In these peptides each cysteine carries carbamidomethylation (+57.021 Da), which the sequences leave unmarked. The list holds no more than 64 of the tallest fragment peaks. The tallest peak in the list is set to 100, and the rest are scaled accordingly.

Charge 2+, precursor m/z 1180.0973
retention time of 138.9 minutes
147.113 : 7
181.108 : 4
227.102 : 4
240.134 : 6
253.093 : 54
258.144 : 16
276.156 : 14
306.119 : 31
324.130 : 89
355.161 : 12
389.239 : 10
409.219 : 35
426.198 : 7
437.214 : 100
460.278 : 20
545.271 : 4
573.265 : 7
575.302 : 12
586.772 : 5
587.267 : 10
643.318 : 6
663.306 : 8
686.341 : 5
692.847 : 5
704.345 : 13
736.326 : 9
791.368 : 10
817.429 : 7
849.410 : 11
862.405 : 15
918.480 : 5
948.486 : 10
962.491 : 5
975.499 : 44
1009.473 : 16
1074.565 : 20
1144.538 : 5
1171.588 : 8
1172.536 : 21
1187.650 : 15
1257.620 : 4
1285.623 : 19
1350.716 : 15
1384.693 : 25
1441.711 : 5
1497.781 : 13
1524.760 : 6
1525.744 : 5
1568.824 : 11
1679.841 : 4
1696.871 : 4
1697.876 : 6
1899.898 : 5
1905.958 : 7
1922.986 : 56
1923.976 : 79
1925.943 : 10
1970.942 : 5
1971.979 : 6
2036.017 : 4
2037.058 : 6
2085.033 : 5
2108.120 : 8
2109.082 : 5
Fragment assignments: 147.11 = y1 +K, 276.16 = y2 +E, 389.24 = y3 +I, 460.28 = y4 +A, 575.30 = y5 +D, 704.35 = y6 +E, 817.43 = y7 +I, 918.48 = y8 +T, 975.50 = y9 +G, 1074.57 = y10 +V, 1187.65 = y11 +L, 1350.72 = y12 +Y, 1497.78 = y13 +F, 1568.82 = y14 +A, 1696.87 = y15 +Q, 1922.99 = y17 +PE, 253.09 = b2 +HD, 324.13 = b3 +A, 437.21 = b4 +L, 663.31 = b6 +PE, 791.37 = b7 +Q, 862.41 = b8 +A, 1009.47 = b9 +F, 1172.54 = b10 +Y, 586.77 = b10^2, 1285.62 = b11 +L, 643.32 = b11^2, 1384.69 = b12 +V, 692.85 = b12^2, 1441.71 = b13 +G, 1899.90 = b17, 1970.94 = b18 +A, 258.14 = y2-H2O, 686.34 = y6-H2O, 1679.84 = y15-NH3, 1905.96 = y17-NH3, 306.12 = b3-H2O, 1524.76 = b14-H2O, 1525.74 = b14-NH3, 409.22 = a4, 1144.54 = a10, 1257.62 = a11, 1171.59 = precursor-NH3^2, 227.10 = int. PE, 355.16 = int. PEQ, 426.20 = int. PEQA, 573.27 = int. PEQAF, 736.33 = int. PEQAFY, 1697.88 = y15 M+1, 1923.98 = y17 M+1
Best match: HDALPEQAFYLVGTIEDAIEK (almost certain)
Formula: C107H163N25O35 | Backbone bonds with an ion: 18 of 20 | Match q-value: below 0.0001

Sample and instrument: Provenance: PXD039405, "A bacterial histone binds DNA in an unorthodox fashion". Recorded for this sample: organism: Bdellovibrio bacteriovorus; material: cells; extract: whole cell extract; method: Q Exactive, HCD, 120 min gradient. Protease: trypsin. The fragmentation method was HCD.